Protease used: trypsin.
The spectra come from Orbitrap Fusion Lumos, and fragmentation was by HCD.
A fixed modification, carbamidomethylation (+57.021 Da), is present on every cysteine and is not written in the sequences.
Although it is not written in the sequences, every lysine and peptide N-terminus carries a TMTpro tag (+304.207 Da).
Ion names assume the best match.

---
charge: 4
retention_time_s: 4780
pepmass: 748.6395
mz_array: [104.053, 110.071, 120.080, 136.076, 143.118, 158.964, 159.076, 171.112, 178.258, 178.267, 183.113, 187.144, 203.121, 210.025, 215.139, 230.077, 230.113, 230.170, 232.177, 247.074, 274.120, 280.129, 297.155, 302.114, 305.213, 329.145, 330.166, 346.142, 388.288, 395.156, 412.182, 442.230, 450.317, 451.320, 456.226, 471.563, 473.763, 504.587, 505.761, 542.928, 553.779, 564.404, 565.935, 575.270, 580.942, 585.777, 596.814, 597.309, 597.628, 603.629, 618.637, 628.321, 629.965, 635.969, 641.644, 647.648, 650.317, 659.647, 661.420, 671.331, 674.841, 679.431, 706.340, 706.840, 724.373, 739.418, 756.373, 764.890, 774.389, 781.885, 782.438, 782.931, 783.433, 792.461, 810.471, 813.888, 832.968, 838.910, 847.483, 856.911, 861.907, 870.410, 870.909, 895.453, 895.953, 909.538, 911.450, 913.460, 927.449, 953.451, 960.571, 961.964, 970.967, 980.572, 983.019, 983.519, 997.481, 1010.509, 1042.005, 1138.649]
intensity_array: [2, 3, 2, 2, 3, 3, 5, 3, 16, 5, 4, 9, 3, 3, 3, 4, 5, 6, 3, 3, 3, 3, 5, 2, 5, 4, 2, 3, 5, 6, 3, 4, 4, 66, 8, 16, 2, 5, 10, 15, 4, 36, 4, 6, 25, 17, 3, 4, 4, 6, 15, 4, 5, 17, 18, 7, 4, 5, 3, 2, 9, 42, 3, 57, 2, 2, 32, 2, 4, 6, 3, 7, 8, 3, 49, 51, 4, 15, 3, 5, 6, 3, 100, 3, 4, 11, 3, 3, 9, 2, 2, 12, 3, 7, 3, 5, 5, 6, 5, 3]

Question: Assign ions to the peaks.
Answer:
104.053  imm M
110.071  imm H
143.118  int AV-CO
159.076  int SA
171.112  int AV
230.077  int DN
230.113  int SAA
247.074  int MD
274.120  int CI
305.213  tag ion
329.145  int VDN
346.142  int VMD
442.230  int VDNI
451.320  y1
456.226  b6++
471.563  b10+++
504.587  b11+++
505.761  b7++
542.928  b12+++
564.404  y2
580.942  b13+++
585.777  b8++
618.637  b14+++
647.648  b15+++
661.420  y3-H2O
671.331  b16+++
679.431  y3
706.840  b10++
756.373  b11++
774.389  b5
792.461  y4-H2O
810.471  y4
813.888  b12++
861.907  b13-H2O++
870.909  b13++
909.538  y5
911.450  b6
927.449  b14++
961.964  b15-H2O++
970.967  b15++
980.572  y6
997.481  b16-H2O++
1010.509  b7
1042.005  b17++
1138.649  y8

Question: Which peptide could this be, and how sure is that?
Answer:
  AGGM(ox)HHVCIEVDNISAAVMDLK (confidence 99%)

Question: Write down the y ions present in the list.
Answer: y1, y2, y3, y4, y5, y6 and y8.